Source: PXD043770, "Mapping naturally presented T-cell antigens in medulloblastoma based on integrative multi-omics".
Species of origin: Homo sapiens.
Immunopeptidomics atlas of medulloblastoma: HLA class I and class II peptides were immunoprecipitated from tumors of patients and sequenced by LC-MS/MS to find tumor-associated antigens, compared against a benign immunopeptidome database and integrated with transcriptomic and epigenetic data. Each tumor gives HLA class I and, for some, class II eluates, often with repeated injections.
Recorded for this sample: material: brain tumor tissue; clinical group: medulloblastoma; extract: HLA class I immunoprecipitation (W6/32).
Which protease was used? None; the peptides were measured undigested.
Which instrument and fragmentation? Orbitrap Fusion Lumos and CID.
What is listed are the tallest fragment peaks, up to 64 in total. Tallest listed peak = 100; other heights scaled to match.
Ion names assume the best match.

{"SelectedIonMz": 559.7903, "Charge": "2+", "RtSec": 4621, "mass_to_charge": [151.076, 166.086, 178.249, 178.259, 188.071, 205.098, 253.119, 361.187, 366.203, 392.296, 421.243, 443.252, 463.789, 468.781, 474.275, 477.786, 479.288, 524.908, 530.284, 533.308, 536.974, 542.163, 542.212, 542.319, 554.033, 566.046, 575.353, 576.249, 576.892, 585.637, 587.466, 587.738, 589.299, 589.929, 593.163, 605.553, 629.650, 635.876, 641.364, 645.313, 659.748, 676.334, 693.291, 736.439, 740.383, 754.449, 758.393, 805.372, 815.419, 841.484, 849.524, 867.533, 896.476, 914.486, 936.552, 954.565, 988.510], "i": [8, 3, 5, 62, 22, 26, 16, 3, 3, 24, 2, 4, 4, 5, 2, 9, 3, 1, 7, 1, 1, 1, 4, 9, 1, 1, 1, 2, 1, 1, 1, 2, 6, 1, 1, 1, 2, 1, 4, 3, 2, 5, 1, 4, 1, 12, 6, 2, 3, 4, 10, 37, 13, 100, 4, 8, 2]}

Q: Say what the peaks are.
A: y1 +W = 205.098; y3 +GV = 361.187; y4 +L = 474.275; y5 +D = 589.299; y6 +S = 676.334; y7 +E = 805.372; b4 = 443.252; b5 +S = 530.284; b6 +D = 645.313; b7 +L = 758.393; b8 +G = 815.419; b9 +V = 914.486; b7-H2O = 740.383; b9-H2O = 896.476

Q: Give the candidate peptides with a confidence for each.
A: TVIESDLGVW
Confidence: almost certain, 99%
Probably mixed in: EIREILLSF (2+, m/z 560.32): y1 = 166.086; y2 = 253.119; y3 = 366.203; y4 = 479.288; b5 = 641.364; b6 = 754.449; b7 = 867.533; b8 = 954.565